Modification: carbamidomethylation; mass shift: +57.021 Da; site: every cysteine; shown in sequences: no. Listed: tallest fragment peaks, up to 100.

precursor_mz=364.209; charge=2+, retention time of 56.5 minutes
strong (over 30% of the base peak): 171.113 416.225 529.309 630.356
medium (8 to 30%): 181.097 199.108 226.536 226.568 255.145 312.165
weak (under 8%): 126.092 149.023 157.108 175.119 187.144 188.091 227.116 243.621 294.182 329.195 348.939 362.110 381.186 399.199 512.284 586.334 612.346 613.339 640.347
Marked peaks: 175.119 y1+ +R, 329.195 y3+ +GP, 416.225 y4+ +S, 529.309 y5+ +L, 630.356 y6+ +T, 199.108 b2+ +PT, 157.108 y1-H2O+, 255.145 y2-NH3+, 312.165 y3-NH3+, 399.199 y4-NH3+, 512.284 y5-NH3+, 612.346 y6-H2O+, 181.097 b2-H2O+, 294.182 b3-H2O+, 171.113 a2+
Rank 1: PTLSGPR
Est. probability: 99%
Calculated monoisotopic mass: 726.4024 Da | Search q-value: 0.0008 | Neutral mass: 726.403 Da | Order not fixed by the main ion series: G5-P6

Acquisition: Digestion protease: trypsin. The instrument used was Orbitrap Exploris 480.